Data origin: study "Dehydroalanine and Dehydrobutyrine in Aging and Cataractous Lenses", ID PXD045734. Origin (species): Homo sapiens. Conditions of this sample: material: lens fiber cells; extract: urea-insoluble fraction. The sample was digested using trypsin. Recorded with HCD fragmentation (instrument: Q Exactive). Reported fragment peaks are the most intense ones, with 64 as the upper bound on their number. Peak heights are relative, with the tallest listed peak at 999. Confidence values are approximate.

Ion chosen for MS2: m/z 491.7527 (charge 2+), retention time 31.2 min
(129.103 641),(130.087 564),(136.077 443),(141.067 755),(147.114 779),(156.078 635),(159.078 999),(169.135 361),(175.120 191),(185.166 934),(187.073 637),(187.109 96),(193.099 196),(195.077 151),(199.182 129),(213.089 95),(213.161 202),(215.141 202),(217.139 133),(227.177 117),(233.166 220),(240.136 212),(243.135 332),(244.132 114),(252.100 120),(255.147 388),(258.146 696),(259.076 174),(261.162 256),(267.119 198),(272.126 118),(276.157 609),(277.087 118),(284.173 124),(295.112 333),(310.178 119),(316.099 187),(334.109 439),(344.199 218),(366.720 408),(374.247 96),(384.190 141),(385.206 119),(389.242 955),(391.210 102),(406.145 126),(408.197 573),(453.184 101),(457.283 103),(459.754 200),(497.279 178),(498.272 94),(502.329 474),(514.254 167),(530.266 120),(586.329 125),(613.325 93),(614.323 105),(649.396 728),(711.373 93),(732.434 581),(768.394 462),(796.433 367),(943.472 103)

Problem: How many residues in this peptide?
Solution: 8 residues long.

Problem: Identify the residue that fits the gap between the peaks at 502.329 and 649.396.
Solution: A difference of 147.067 is observed; it matches phenylalanine (F), residue mass 147.068.

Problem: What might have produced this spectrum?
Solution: GEM[Oxidation]FILEK, probability 99%

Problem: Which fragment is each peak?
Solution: 129.10 y1-H2O, 130.09 y1-NH3, 147.11 y1, 159.08 a2, 187.07 b2, 258.15 y2-H2O, 276.16 y2, 316.10 b3-H2O, 334.11 b3, 374.25 internal FIL, 389.24 y3, 408.20 internal M[Oxidation]FI, 459.75 prec-CH4SO++, 502.33 y4, 530.27 b5-CH4SO, 649.40 y5, 732.43 y6-CH4SO, 796.43 y6

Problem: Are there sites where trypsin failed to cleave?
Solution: No.